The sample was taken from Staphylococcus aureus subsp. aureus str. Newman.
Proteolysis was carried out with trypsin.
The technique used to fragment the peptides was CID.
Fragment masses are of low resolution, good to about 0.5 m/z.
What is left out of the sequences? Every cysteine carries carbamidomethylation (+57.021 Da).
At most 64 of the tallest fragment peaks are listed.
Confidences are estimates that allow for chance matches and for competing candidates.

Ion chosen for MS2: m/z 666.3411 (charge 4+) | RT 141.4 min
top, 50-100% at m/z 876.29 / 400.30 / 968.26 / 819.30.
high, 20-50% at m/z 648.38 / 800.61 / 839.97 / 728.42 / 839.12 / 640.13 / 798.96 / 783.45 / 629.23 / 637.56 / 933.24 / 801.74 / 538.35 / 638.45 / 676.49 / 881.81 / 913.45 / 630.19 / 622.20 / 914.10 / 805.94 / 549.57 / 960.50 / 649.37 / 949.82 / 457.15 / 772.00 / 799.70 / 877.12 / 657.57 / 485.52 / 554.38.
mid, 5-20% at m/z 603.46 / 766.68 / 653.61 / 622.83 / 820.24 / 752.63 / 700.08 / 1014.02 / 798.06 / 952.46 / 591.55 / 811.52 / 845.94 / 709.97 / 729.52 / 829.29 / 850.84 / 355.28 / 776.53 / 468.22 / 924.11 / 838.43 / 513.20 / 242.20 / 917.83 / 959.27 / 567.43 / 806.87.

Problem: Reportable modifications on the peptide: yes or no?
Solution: Modifications to report: none.

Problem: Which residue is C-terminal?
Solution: K, that is, lysine.

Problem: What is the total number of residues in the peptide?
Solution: Residue count: 24.

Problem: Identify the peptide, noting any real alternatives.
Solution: FGVEPVVAINAFIHDTDAEVEYVK
Assignment confidence: 0.99

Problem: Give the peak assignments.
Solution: y(4) = 538.35; y(5) = 637.56; y(8) = 952.46; y(12)^2 = 709.97; y(13)^2 = 783.45; y(14)^2 = 819.30; y(15)^2 = 876.29; y(17)^2 = 968.26; y(23)^3 = 839.12; b(6) = 629.23; b(7) = 728.42; b(12)^2 = 622.83; b(17)^2 = 913.45; b(7) M+1 = 729.52